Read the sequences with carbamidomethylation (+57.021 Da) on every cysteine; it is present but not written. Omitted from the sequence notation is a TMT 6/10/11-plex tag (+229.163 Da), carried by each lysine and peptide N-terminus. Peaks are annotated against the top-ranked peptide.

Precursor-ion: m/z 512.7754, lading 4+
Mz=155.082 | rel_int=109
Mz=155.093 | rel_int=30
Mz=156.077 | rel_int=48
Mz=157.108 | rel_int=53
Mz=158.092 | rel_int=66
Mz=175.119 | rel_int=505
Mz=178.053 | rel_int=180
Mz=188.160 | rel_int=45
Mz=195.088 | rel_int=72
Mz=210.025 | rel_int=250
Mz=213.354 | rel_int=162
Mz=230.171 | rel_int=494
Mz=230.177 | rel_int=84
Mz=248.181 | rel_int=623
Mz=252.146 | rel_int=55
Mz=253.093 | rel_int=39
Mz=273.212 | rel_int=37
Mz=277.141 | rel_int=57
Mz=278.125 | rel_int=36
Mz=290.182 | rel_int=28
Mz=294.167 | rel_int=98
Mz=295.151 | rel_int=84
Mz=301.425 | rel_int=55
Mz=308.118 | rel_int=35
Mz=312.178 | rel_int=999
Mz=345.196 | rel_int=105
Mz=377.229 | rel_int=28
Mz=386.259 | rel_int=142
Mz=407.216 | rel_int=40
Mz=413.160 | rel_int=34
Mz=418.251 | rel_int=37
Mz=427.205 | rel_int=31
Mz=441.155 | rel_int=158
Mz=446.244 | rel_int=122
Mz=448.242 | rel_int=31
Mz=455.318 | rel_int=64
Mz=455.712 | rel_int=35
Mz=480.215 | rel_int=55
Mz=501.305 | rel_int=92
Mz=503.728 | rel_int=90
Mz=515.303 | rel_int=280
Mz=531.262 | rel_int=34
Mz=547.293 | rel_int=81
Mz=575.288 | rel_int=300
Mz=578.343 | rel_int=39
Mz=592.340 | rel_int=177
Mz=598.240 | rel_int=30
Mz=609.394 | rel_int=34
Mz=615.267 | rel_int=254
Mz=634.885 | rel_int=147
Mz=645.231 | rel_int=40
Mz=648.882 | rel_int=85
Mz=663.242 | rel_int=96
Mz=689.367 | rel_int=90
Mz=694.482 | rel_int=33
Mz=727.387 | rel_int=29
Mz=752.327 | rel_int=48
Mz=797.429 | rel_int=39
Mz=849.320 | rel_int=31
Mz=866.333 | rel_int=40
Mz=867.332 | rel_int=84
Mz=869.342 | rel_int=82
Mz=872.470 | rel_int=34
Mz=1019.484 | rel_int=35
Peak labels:
175.119	y1
312.178	y2
427.205	y3
615.267	y5
752.327	y6
1019.484	y9
345.196	b1
446.244	b2
575.288	b3
515.303	b5(2+)
592.340	b7(2+)
648.882	b8(2+)
157.108	y1-H2O
158.092	y1-NH3
294.167	y2-H2O
295.151	y2-NH3
598.240	y5-NH3
418.251	a2
547.293	a3
155.082	internal PG
195.088	internal HG
253.093	internal DH
441.155	internal HGMD
455.318	internal PK
609.394	internal PKPG
230.171	cleaved tag
First choice: DTEPKPGLHGMDHR
Estimated probability: 99%
Calculated monoisotopic mass: 2047.0675 Da
Mass error: +2.4 ppm
Share of listed intensity explained: 59%
From protein: IQ motif and SEC7 domain-containing protein 1 (Iqsec1, Q8R0S2)
Position in protein: 276-289
Observed mass: 2047.072 Da

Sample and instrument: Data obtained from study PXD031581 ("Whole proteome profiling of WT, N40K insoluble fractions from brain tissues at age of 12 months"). Species: Mus musculus. Sample conditions: run type: fraction series; material: hippocampus; time: 12 months of age; extract: RIPA-insoluble fraction (8 M urea, 2% SDS); tmt mix: wild type and N40K transgenic; fraction: 35. Proteolytic enzyme: trypsin. The measurements used Q Exactive HF as the mass spectrometer and HCD for fragmentation.